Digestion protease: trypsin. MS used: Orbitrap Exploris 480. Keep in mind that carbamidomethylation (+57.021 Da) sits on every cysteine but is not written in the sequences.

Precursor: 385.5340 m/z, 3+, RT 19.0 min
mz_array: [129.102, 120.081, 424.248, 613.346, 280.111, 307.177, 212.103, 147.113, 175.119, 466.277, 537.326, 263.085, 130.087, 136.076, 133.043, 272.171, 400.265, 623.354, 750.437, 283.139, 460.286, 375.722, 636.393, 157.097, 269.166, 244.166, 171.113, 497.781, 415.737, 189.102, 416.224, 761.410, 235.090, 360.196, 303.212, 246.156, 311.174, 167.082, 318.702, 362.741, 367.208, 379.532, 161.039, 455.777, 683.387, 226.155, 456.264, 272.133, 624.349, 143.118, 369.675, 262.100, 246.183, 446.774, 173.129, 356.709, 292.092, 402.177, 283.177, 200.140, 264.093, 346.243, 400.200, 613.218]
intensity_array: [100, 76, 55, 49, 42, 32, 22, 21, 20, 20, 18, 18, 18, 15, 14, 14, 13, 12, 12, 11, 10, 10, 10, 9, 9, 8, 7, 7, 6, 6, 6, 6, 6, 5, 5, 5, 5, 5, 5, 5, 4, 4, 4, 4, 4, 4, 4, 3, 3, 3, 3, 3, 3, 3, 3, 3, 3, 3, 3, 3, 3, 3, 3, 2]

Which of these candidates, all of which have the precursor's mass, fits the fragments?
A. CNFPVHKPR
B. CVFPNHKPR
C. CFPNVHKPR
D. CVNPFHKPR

C

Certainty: almost certain
Assignments: 120.081 [Imm-F], 424.248 [y7(2+)], 280.111 [a2], 212.103 [internal-PN], 175.119 [y1], 537.326 [y4], 133.043 [a1], 272.171 [y2], 400.265 [y3], 750.437 [y6], 375.722 [y6(2+)], 636.393 [y5], 269.166 [y4(2+)], 497.781 [y8(2+)], 415.737 [y7-NH3(2+)], 311.174 [internal-PNV], 318.702 [y5(2+)], 367.208 [y6-NH3(2+)], 379.532 [precursor-H2O(3+)], 226.155 [internal-KP]